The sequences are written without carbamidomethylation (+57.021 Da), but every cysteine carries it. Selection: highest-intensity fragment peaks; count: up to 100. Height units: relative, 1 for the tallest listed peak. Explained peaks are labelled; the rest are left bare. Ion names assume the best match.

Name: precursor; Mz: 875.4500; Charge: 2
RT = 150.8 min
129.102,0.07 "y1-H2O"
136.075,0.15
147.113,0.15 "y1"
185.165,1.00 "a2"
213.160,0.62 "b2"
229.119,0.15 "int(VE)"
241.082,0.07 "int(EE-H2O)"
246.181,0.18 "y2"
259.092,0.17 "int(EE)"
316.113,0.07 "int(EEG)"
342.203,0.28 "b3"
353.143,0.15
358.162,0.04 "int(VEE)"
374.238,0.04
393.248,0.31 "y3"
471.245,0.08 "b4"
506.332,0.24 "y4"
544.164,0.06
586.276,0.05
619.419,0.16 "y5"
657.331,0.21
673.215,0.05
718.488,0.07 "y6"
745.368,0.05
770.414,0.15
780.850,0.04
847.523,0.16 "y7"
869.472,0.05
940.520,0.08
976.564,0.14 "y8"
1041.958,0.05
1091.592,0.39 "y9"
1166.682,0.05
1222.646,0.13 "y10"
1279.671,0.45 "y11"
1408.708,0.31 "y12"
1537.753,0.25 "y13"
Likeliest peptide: LVEEGMDEEVLLFVK (confidence 99%)
PTMs: none
Calculated mass: 1748.8906 Da
Bonds covered: 13 of 14
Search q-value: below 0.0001
Protein match: Acetoacetyl-CoA synthetase (sur-5, Q21166)
Protein positions: 606-620
Taxon: Caenorhabditis elegans
Observed mass: 1748.885 Da
Residues the ladder does not order: L1-V2
Likely also present: YVSAYLLAVLGGNANPK, 2+, precursor 875.48. Ions: 657.331 [y7], 770.414 [y8], 940.520 [y10], 1166.682 [y12]

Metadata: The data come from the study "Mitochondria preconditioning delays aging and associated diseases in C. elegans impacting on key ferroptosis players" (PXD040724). Sample source (organism): Caenorhabditis elegans. The study asks whether mild iron depletion, through frataxin silencing or the iron chelator bipyridine, protects C. elegans against hypoxia-, age- and proteotoxicity-induced neuromuscular decline, possibly by counteracting ferroptosis. Proteomics of worm lysates was used to examine the mechanism. Experimental condition: material: whole worms; extract: tryptic digest of worm lysate. Cleavage enzyme: trypsin. The peptides were measured on Q Exactive.